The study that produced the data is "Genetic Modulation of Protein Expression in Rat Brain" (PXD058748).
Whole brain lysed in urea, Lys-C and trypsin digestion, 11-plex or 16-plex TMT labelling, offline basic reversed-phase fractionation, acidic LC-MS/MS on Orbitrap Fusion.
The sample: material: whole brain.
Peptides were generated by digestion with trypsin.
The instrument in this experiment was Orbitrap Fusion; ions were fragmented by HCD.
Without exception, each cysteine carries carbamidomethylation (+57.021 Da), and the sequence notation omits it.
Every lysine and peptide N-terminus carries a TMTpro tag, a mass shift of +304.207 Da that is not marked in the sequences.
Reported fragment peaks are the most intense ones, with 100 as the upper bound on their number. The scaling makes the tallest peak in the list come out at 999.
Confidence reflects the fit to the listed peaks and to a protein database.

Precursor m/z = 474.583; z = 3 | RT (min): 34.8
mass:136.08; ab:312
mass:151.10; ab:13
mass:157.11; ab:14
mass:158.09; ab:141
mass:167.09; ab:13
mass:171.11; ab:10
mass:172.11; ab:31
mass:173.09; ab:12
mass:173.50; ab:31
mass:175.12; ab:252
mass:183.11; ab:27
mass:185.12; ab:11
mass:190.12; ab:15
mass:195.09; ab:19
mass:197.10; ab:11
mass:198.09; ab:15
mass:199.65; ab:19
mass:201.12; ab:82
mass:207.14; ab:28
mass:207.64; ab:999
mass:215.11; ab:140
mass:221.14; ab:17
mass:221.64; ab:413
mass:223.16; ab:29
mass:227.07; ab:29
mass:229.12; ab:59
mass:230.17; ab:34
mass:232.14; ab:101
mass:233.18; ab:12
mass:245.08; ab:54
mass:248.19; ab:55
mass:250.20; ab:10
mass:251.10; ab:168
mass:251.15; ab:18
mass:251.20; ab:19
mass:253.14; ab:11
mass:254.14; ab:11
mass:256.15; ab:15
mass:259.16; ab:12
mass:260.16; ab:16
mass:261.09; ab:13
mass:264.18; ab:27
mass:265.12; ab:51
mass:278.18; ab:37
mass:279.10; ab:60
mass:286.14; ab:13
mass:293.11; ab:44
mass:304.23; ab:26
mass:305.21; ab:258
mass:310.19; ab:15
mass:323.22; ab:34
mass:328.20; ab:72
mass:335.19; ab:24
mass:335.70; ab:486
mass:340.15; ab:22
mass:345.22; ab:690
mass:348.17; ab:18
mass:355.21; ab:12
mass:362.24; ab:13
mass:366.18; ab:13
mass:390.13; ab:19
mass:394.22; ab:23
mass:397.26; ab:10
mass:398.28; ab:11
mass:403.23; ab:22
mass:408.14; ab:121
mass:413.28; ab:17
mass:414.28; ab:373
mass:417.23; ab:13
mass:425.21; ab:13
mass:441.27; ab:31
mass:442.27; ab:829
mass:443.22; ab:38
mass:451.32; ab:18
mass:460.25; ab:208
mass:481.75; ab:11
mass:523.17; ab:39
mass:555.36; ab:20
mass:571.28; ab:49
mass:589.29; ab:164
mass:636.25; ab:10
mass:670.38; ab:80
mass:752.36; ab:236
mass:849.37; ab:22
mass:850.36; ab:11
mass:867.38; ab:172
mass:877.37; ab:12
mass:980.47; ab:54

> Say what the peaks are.
y_1 at 175.12, y_2 at 232.14, y_3 at 345.22, y_4 at 460.25, y_5 at 589.29, y_6 at 752.36, y_7 at 867.38, y_8 at 980.47, b_1 at 442.27, b_1^2 at 221.64, b_2 at 555.36, b_2^2 at 278.18, b_3 at 670.38, b_3^2 at 335.70, b_4^2 at 417.23, b_5^2 at 481.75, y_1-H2O at 157.11, y_1-NH3 at 158.09, y_2-NH3 at 215.11, y_3-NH3 at 328.20, y_4-NH3 at 443.22, y_5-H2O at 571.28, y_7-H2O at 849.37, y_7-NH3 at 850.36, a_1 at 414.28, LG internal at 171.11, LD-CO internal at 201.12, ED-H2O internal at 227.07, LD internal at 229.12, ED internal at 245.08, DY-CO internal at 251.10, YE-CO internal at 265.12, DY internal at 279.10, DLG internal at 286.14, YE internal at 293.11, DYE-H2O internal at 390.13, DYE internal at 408.14, DYED internal at 523.17, imm. Y at 136.08, intact tag at 305.21

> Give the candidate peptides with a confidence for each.
HLDYEDLGR 99%

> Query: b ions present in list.
b1, b2, b3, b4 and b5.